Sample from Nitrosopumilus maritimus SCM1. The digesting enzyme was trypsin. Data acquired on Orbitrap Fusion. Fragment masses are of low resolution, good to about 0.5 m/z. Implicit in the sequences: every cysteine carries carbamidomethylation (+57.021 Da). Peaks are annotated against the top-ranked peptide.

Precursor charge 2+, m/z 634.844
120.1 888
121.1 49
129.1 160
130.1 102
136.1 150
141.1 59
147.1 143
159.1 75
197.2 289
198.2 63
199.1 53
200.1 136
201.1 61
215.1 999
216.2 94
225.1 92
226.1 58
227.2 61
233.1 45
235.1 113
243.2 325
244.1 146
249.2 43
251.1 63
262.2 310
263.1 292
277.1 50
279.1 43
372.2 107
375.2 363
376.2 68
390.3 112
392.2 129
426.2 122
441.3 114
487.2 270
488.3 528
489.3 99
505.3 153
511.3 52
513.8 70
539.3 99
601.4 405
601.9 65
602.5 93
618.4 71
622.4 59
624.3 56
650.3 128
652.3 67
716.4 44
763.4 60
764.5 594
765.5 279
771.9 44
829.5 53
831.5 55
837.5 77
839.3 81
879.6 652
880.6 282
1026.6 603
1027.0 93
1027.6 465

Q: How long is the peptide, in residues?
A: The peptide is 10 residues long.

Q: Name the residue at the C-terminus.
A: Lysine (K)

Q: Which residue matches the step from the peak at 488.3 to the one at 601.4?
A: Delta = 113.1; match: leucine or isoleucine (L/I) (residue mass 113.1).

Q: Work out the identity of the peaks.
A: imm F = 120.1 | y1-H2O+ = 129.1 | imm Y = 136.1 | y1+ = 147.1 | a2+ = 215.1 | b2-H2O+ = 225.1 | b2+ = 243.2 | y2+ = 262.2 | b3-H2O+ = 372.2 | y3+ = 375.2 | y3+ 13C = 376.2 | b3+ = 390.3 | b4-H2O+ = 487.2 | y4+ = 488.3 | y4+ 13C = 489.3 | b4+ = 505.3 | y8++ = 513.8 | y5+ = 601.4 | b5-H2O+ = 650.3 | b6-H2O+ = 763.4 | y6+ = 764.5 | y6+ 13C = 765.5 | y7+ = 879.6 | y7+ 13C = 880.6 | y8+ = 1026.6

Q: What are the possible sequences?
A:
* ELFDYLLLDK | confident

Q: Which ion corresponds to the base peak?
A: That's a2+ at m/z 215.1, in other words the first 2 residues (EL), charge 1+, minus CO.

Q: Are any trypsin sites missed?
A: None present.

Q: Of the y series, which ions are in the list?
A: y1, y2, y3, y4, y5, y6, y7 and y8.

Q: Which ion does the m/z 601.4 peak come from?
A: m/z: 601.4 | Ion: y5+ | Description: the last 5 residues (LLLDK), charge 1+